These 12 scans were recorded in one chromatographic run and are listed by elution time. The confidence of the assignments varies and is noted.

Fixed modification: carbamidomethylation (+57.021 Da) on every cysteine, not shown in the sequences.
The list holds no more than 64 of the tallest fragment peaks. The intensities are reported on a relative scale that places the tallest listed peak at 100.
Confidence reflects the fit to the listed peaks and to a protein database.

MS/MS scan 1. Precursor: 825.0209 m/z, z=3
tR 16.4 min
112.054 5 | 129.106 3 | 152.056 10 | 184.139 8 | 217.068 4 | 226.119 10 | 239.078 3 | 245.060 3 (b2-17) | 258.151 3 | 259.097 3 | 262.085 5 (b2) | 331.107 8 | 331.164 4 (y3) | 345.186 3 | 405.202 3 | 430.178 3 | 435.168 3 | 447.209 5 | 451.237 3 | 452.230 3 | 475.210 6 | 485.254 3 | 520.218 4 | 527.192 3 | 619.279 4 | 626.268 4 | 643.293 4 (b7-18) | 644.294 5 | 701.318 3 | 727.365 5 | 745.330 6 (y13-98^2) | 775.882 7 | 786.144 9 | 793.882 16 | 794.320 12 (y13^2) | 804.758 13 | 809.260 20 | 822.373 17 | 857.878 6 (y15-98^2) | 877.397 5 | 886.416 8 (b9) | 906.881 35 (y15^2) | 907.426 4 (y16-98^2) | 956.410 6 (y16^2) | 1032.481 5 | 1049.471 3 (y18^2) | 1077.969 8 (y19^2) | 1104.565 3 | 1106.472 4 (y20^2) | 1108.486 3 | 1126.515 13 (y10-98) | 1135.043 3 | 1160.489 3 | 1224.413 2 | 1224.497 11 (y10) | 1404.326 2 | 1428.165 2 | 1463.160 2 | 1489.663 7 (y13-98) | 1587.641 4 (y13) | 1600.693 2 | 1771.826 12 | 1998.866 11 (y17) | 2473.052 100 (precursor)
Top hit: M[Oxidation]NGGVSVPQPEHPETDQRS[Phospho]PQS [0.75]; alternatively M[Oxidation]NGGVSVPQPEHPET[Phospho]DQRSPQS [0.10]
The fragments leave the site open.

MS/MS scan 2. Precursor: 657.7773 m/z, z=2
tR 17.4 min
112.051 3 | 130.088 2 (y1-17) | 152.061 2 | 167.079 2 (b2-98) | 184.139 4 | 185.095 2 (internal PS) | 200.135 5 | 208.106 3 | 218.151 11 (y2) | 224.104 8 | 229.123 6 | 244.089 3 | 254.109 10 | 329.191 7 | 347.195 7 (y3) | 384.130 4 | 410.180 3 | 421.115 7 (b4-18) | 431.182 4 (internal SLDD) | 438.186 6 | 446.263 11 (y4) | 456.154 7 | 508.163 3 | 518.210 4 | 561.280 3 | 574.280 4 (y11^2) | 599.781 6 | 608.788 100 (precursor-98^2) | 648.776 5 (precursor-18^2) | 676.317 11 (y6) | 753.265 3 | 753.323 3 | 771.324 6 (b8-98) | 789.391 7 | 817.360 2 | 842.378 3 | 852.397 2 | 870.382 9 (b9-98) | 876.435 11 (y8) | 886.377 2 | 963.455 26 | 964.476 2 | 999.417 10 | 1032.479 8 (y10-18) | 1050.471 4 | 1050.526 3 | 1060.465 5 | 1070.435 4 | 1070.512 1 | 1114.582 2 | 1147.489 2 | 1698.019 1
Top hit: S[Phospho]PSSSLDDVEAK [0.95]
Modified residues: phosphorylation on S1 | Matched intensity: 55%

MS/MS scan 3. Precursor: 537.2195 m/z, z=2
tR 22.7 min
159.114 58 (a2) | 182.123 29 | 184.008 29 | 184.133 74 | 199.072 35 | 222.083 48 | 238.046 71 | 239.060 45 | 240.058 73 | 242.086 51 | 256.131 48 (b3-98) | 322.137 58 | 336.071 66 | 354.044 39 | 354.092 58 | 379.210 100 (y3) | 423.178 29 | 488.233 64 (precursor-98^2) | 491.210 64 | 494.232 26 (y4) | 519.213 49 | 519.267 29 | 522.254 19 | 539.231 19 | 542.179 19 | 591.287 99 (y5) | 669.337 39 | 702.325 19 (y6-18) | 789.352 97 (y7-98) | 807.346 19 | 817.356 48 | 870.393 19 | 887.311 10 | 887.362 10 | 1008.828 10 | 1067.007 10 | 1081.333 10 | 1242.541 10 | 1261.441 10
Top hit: SVS[Phospho]EPDFGR [0.70]; alternatively S[Phospho]VSEPDFGR [0.25]
The fragments leave the site open.

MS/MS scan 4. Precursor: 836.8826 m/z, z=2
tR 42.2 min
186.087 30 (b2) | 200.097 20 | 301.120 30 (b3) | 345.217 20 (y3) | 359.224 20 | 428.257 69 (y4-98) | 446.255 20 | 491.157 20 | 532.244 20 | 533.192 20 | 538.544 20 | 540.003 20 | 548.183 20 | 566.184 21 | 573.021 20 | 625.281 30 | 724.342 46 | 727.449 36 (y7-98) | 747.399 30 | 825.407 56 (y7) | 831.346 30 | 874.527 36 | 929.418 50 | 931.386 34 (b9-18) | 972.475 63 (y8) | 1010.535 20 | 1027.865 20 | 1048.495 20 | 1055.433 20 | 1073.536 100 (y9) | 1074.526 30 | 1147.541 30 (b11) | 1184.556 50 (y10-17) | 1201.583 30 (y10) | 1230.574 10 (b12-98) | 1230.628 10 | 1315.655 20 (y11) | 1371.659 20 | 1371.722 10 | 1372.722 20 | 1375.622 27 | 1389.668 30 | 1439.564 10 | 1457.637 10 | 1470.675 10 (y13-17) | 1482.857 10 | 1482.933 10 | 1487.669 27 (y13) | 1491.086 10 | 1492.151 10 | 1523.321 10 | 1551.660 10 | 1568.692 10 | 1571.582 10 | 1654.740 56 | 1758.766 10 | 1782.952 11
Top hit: NADGNQTFTVVT[Phospho]PTK [0.85]; alternatively NADGNQTFTVVTPT[Phospho]K [0.10]
The fragments leave the site open.
Modified residues: phosphorylation on T12 | Matched intensity: 42%

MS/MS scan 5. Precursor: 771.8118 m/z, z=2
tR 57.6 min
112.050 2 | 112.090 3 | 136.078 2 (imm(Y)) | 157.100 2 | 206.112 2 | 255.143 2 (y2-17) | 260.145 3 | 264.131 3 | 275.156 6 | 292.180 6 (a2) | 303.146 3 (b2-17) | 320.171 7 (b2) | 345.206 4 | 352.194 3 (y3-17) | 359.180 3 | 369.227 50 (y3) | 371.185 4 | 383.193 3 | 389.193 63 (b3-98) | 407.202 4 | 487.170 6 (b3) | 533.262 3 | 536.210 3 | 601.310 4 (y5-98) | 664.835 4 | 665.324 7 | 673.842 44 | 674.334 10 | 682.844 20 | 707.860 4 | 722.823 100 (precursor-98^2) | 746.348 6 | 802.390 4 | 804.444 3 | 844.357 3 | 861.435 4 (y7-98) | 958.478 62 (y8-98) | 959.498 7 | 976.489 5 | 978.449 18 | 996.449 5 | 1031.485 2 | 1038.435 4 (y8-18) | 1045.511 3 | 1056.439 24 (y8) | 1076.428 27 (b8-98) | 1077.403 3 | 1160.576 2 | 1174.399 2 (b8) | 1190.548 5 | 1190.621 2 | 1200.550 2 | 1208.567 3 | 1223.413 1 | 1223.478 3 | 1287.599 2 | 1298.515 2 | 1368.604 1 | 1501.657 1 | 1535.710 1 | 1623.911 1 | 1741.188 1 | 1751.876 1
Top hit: RYS[Phospho]PPYYS[Phospho]PPR [0.95]
Modified residues: phosphorylation on S3 and phosphorylation on S8 | Matched intensity: 62%

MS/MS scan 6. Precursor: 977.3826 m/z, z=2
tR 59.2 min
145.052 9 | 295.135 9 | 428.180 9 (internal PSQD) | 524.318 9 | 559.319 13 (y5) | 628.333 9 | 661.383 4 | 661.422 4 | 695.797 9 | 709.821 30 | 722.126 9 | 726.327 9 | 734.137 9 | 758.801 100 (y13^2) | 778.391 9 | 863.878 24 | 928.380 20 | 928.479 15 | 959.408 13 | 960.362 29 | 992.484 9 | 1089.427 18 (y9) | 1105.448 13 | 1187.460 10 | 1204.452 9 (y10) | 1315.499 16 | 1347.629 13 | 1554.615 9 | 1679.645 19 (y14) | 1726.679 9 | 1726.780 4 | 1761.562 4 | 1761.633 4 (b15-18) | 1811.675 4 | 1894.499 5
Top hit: [Gln->pyro-Glu]-QYYPSQDESM[Oxidation]S[Phospho]PTSVR [0.90]
Modified residues: cyclisation to pyroglutamate on the N-terminus, oxidation on M10 and phosphorylation on S11 | Matched intensity: 35%

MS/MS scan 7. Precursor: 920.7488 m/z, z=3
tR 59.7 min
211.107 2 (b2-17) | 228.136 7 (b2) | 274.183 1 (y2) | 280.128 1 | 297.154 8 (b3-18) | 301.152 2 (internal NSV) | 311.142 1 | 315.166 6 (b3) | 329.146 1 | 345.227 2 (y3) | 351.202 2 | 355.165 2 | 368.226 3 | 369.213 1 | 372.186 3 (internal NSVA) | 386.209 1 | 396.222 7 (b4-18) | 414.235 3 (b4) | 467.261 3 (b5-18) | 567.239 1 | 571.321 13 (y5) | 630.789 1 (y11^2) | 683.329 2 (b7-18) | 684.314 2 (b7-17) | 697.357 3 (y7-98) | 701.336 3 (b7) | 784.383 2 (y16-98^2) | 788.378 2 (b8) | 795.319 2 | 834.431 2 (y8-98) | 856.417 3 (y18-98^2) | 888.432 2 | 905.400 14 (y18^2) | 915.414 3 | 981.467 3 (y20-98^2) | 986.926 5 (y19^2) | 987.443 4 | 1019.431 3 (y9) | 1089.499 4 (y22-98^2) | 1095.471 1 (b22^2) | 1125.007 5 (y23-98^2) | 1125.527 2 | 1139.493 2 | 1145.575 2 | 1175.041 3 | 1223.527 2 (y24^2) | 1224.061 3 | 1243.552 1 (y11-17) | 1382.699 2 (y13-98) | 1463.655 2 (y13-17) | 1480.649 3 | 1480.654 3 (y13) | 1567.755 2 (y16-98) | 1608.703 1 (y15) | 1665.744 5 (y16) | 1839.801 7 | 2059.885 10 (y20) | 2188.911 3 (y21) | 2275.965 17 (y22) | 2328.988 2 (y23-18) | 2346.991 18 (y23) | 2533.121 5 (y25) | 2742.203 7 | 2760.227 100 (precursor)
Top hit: LNSVASESYGSGGAGYQLSHGS[Phospho]PEAVR [0.95]
Modified residues: phosphorylation on S22 | Matched intensity: 84%

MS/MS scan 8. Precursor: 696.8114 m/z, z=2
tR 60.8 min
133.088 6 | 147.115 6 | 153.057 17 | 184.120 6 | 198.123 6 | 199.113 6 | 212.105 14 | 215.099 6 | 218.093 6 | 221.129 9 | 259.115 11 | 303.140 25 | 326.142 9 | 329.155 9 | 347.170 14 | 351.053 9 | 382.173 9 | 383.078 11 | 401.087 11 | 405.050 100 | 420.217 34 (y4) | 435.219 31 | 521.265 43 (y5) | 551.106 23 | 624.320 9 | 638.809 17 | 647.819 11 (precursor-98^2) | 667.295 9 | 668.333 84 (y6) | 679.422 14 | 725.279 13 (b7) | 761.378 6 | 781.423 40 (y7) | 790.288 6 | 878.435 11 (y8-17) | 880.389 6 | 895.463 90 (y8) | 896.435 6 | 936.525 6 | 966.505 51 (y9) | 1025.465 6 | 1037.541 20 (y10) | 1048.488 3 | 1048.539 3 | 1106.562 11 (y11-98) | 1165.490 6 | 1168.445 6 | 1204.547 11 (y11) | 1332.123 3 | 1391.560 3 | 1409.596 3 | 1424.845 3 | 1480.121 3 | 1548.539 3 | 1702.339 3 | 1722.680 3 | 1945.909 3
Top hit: TSS[Phospho]AANLFTGSTR [0.75]; alternatively TS[Phospho]SAANLFTGSTR [0.15]; alternatively T[Phospho]SSAANLFTGSTR [0.10]
The fragments leave the site open.

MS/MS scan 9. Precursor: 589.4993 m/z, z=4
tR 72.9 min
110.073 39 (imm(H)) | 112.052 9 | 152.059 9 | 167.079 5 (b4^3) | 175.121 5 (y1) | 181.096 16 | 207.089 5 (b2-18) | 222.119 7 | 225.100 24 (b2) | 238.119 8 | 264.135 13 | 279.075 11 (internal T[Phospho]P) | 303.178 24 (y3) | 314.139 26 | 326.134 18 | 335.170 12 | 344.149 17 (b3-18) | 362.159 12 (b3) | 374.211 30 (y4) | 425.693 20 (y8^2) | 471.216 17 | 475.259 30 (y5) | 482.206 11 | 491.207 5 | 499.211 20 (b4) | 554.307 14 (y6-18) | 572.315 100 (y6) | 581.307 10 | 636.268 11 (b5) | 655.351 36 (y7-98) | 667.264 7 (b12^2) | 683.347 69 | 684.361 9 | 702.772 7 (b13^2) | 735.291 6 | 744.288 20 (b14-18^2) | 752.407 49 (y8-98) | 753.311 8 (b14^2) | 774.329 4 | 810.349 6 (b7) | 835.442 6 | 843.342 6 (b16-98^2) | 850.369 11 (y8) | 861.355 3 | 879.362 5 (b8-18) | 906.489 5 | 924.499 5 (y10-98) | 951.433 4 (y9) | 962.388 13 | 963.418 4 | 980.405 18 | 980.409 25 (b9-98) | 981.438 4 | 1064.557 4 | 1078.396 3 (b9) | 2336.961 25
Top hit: HSHHHSSST[Phospho]PSAATPT[Phospho]PTAGAR [0.45]; alternatively HSHHHSSS[Phospho]TPSAATPT[Phospho]PTAGAR [0.30]; alternatively HSHHHSS[Phospho]STPSAATPT[Phospho]PTAGAR [0.10]; alternatively HSHHHS[Phospho]SSTPSAATPT[Phospho]PTAGAR [0.10]
The fragments leave the site open.

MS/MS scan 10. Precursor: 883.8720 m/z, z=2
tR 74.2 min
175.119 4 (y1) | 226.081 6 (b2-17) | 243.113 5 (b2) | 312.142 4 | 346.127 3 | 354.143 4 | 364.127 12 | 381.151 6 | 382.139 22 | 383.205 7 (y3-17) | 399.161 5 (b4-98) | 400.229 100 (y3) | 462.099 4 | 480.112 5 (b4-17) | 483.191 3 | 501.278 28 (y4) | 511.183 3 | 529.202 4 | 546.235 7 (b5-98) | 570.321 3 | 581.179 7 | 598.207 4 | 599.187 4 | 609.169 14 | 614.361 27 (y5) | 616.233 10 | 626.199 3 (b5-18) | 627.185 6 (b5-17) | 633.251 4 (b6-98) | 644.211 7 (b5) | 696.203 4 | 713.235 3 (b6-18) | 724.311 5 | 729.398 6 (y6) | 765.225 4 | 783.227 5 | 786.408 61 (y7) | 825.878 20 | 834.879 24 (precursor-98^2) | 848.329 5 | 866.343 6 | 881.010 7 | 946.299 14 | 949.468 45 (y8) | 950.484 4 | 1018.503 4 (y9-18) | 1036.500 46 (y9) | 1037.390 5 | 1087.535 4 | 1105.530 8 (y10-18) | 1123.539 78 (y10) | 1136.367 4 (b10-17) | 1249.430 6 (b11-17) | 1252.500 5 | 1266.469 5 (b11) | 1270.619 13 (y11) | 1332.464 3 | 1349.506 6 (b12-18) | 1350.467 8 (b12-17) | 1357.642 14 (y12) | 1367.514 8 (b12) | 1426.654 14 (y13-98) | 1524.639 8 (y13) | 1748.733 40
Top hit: QNS[Phospho]SFSSYGDLTPQR [0.98]
Modified residues: phosphorylation on S3 | Matched intensity: 71%

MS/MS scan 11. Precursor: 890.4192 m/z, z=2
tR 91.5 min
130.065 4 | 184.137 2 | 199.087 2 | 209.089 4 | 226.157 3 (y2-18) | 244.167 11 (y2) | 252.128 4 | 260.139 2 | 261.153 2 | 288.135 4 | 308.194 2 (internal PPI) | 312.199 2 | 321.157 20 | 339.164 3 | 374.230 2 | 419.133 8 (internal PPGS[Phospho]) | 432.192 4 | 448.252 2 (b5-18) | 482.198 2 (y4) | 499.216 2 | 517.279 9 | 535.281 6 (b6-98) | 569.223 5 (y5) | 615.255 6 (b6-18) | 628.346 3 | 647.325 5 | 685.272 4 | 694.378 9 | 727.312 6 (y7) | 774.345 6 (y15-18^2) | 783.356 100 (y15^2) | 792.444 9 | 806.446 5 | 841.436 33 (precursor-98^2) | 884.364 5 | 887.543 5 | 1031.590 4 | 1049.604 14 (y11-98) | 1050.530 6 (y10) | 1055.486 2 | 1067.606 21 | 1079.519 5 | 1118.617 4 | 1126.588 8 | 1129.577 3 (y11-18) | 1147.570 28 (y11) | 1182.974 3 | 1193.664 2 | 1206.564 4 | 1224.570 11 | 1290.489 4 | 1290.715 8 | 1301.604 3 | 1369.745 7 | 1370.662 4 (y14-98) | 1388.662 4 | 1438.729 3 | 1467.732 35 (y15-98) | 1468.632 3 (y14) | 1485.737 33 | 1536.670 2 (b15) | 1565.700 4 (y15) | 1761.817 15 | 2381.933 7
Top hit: LTPPGS[Phospho]PPILSASGT[Phospho]PK [0.55]; alternatively LT[Phospho]PPGSPPILSASGT[Phospho]PK [0.40]
The fragments leave the site open.

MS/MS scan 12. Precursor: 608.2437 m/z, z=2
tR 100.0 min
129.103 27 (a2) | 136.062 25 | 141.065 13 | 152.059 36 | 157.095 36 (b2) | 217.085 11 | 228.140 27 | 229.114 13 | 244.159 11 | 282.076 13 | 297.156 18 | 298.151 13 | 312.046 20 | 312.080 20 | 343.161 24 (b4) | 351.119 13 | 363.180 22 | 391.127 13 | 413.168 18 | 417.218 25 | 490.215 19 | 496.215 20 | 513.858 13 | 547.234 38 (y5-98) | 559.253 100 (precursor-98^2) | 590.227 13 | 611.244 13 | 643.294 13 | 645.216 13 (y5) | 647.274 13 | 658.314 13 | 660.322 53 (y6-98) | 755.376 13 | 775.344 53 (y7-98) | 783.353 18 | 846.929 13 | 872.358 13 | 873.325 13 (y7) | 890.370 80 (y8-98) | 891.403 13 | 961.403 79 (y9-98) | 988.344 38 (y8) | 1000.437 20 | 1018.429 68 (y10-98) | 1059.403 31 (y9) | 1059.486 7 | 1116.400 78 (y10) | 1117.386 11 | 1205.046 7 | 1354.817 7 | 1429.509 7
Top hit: VGADDLS[Phospho]DSEK [0.75]; alternatively VGADDLSDS[Phospho]EK [0.20]
The fragments leave the site open.

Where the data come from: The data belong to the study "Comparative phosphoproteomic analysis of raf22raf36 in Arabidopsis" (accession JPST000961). This sample is of Arabidopsis thaliana origin. Phosphopeptide-enriched protein digests from Arabidopsis plants analysed by LC-MS/MS on a TripleTOF 5600. The digest was prepared with trypsin. Recorded on TripleTOF 5600.